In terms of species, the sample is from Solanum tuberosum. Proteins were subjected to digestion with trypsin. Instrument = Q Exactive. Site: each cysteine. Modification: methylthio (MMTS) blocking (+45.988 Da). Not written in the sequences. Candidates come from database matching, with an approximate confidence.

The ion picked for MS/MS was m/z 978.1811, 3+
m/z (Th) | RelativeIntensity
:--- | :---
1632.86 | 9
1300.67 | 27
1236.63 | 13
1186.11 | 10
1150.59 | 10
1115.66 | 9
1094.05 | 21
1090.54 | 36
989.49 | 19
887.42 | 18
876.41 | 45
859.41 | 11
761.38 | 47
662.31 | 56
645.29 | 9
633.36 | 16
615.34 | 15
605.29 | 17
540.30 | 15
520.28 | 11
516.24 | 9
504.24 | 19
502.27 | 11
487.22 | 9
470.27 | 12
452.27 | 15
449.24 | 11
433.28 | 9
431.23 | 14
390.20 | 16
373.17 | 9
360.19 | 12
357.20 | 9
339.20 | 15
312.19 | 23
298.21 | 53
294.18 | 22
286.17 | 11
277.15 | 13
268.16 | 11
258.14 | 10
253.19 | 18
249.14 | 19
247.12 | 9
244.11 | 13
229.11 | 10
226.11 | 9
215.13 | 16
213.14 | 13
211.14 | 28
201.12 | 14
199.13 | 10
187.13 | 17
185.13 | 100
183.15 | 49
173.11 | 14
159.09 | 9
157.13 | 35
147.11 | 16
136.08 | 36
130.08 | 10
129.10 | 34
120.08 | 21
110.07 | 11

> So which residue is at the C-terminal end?
Lysine, K.

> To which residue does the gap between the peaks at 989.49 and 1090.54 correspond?
Delta = 101.05; match: threonine (T) (residue mass 101.05).

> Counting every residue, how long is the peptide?
28 residues long.

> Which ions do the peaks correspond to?
- 129.10: y1-H2O
- 136.08: imm. Y
- 244.11: y4-NH3^2
- 258.14: y2-H2O
- 294.18: internal-PIT-H2O
- 312.19: internal-PIT
- 373.17: y3-NH3
- 390.20: y3
- 449.24: internal-ALYT
- 487.22: y4-NH3
- 504.24: y4
- 540.30: internal-PITID
- 605.29: y5
- 633.36: b6
- 645.29: y6-NH3
- 662.31: y6
- 761.38: y7
- 876.41: y8
- 989.49: y9
- 1090.54: y10
- 1094.05: y21^2
- 1115.66: b11
- 1150.59: y22^2
- 1186.11: y23^2
- 1236.63: y24^2
- 1300.67: y12
- 1632.86: b16

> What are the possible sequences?
LALYTALGGVRPSACLPITIDVGTNNEK (0.99)